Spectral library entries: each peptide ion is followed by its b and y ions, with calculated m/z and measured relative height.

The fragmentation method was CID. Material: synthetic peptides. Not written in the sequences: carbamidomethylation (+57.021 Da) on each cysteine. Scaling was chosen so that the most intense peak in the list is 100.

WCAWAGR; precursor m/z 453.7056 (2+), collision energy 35
175.119 / 1 y1
232.140 / 12 y2
280.651 / 1 y5^2+
303.178 / 17 y3
347.117 / 50 b2
360.666 / 1 y6^2+
418.154 / 12 b3
489.257 / 25 y4
560.294 / 100 y5
604.234 / 4 b4
675.271 / 2 b5
720.325 / 12 y6
732.292 / 1 b6

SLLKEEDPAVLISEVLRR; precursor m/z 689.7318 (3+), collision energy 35
201.123 / 5 b2
272.190 / 4 y4^2+
286.176 / 1 b5^2+
314.207 / 5 b3
331.220 / 1 y2
380.227 / 1 y6^2+
408.211 / 1 b7^2+
436.769 / 2 y7^2+
442.302 / 2 b4
444.304 / 3 y3
456.737 / 2 b8^2+
492.256 / 3 b9^2+
493.311 / 2 y8^2+
543.373 / 3 y4
571.345 / 5 b5
578.364 / 15 y10^2+
598.332 / 3 b11^2+
626.890 / 98 y11^2+
672.415 / 34 y5
698.390 / 1 b13^2+
700.388 / 1 b6
748.925 / 27 y13^2+
759.447 / 1 y6
812.446 / 2 b15^2+
813.446 / 100 y14^2+
815.415 / 11 b7
868.988 / 4 b16^2+
872.531 / 1 y7
877.494 / 48 y15^2+
934.036 / 22 y16^2+
947.038 / 8 b17^2+
983.504 / 15 b9
985.615 / 1 y8
990.578 / 1 y17^2+
1082.573 / 5 b10
1084.684 / 1 y9
1195.657 / 1 b11
1252.774 / 2 y11
1308.741 / 1 b12
1395.773 / 1 b13
1524.816 / 1 b14

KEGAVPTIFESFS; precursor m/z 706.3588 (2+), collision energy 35
253.118 / 5 y2
258.145 / 5 b2
315.166 / 1 b3
340.150 / 4 y3
342.190 / 1 b7^2+
386.203 / 6 b4
398.732 / 1 b8^2+
469.193 / 4 y4
472.266 / 1 b9^2+
485.272 / 93 b5
536.787 / 2 b10^2+
580.303 / 5 b11^2+
582.325 / 3 b6
616.261 / 24 y5
653.838 / 23 b12^2+
683.372 / 8 b7
729.345 / 2 y6
796.456 / 39 b8
830.393 / 3 y7
927.446 / 100 y8
943.525 / 13 b9
1026.514 / 6 y9
1072.567 / 16 b10
1097.551 / 1 y10
1154.573 / 2 y11
1159.599 / 16 b11
1283.615 / 1 y12
1306.668 / 1 b12

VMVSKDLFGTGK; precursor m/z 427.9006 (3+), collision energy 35
147.113 / 1 y1
181.605 / 1 y4^2+
204.134 / 8 y2
231.116 / 60 b2
255.140 / 4 y5^2+
273.159 / 1 b5^2+
305.182 / 1 y3
330.185 / 7 b3
362.203 / 18 y4
369.195 / 1 y7^2+
387.215 / 4 b7^2+
417.217 / 1 b4
433.243 / 4 y8^2+
460.749 / 6 b8^2+
476.759 / 36 y9^2+
509.272 / 11 y5
539.784 / 1 b10^2+
545.312 / 1 b5
568.294 / 1 b11^2+
591.813 / 100 y11^2+
622.356 / 2 y6
660.339 / 2 b6
737.383 / 4 y7
773.423 / 4 b7
865.478 / 1 y8
920.491 / 1 b8
952.510 / 1 y9
1051.578 / 1 y10

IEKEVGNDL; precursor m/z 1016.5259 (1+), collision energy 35
361.172 / 1 y3
371.229 / 6 b3
418.193 / 3 y4
500.271 / 43 b4
517.262 / 13 y5
599.340 / 52 b5
646.304 / 12 y6
656.361 / 14 b6
770.404 / 20 b7
774.399 / 72 y7
885.431 / 100 b8
903.442 / 22 y8

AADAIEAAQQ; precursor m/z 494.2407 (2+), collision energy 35
143.081 / 1 b2
147.076 / 5 y1
258.108 / 8 b3
275.135 / 12 y2
329.146 / 9 b4
346.172 / 21 y3
417.209 / 65 y4
442.230 / 77 b5
546.252 / 100 y5
571.272 / 58 b6
642.309 / 23 b7
659.336 / 10 y6
713.346 / 25 b8
730.373 / 2 y7
841.405 / 25 b9
845.400 / 2 y8
916.437 / 1 y9

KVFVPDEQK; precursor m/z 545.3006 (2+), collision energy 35
228.171 / 8 b2
260.124 / 1 y4^2+
275.171 / 9 y2
286.184 / 1 b5^2+
308.650 / 1 y5^2+
358.185 / 3 y6^2+
375.239 / 5 b3
404.214 / 14 y3
408.219 / 1 b7^2+
431.719 / 1 y7^2+
474.307 / 33 b4
481.253 / 1 y8^2+
519.241 / 2 y4
571.360 / 1 b5
616.294 / 76 y5
686.387 / 29 b6
715.362 / 21 y6
815.430 / 26 b7
862.430 / 100 y7
943.488 / 8 b8
961.499 / 67 y8

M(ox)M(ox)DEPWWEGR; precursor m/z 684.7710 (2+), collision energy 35
232.140 / 11 y2
295.078 / 7 b2
361.183 / 21 y3
367.174 / 3 y5^2+
410.105 / 8 b3
480.222 / 1 y7^2+
537.736 / 6 y8^2+
539.148 / 42 b4
547.262 / 26 y4
611.253 / 23 y9^2+
636.200 / 26 b5
733.342 / 11 y5
822.280 / 18 b6
830.394 / 100 y6
959.437 / 19 y7
1008.359 / 14 b7
1074.464 / 17 y8
1137.402 / 15 b8
1194.423 / 5 b9
1221.499 / 5 y9

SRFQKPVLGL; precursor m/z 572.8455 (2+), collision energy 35
189.123 / 5 y2
244.140 / 12 b2
302.207 / 16 y3
324.185 / 1 b5^2+
372.711 / 5 b6^2+
377.745 / 1 y7^2+
391.209 / 8 b3
401.276 / 2 y4
422.245 / 27 b7^2+
478.787 / 75 b8^2+
498.329 / 83 y5
507.298 / 48 b9^2+
519.267 / 67 b4
529.329 / 2 y9^2+
626.424 / 9 y6
647.362 / 100 b5
744.415 / 3 b6
754.482 / 2 y7
843.484 / 54 b7
901.551 / 9 y8
956.568 / 5 b8
1013.589 / 3 b9

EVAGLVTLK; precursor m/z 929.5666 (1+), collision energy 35
260.197 / 1 y2
300.155 / 3 b3
357.177 / 6 b4
361.245 / 96 y3
460.313 / 63 y4
470.261 / 60 b5
569.329 / 38 b6
573.397 / 18 y5
630.419 / 69 y6
670.377 / 59 b7
701.456 / 100 y7
783.461 / 61 b8
800.524 / 37 y8

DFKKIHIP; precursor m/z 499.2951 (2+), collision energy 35
229.155 / 3 y2
240.152 / 1 y4^2+
260.150 / 1 b4^2+
263.103 / 2 b2
304.200 / 1 y5^2+
366.214 / 1 y3
368.247 / 3 y6^2+
385.221 / 6 b6^2+
391.198 / 1 b3
441.763 / 100 b7^2+
441.782 / 100 y7^2+
479.298 / 3 y4
519.293 / 1 b4
607.393 / 4 y5
632.377 / 2 b5
735.488 / 2 y6
769.436 / 5 b6
882.520 / 14 b7
882.556 / 14 y7

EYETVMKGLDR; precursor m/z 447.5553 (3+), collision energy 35
145.577 / 1 y2^2+
175.119 / 2 y1
202.119 / 1 y3^2+
230.629 / 4 y4^2+
290.146 / 4 y2
293.113 / 2 b2
294.677 / 17 y5^2+
360.197 / 35 y6^2+
403.230 / 4 y3
409.731 / 45 y7^2+
422.156 / 1 b3
441.207 / 11 b7^2+
460.251 / 100 y4
460.255 / 100 y8^2+
524.776 / 24 y9^2+
526.260 / 11 b9^2+
583.774 / 1 b10^2+
588.346 / 1 y5
606.308 / 2 y10^2+
622.272 / 1 b5
719.387 / 1 y6
753.312 / 1 b6
1051.513 / 1 b9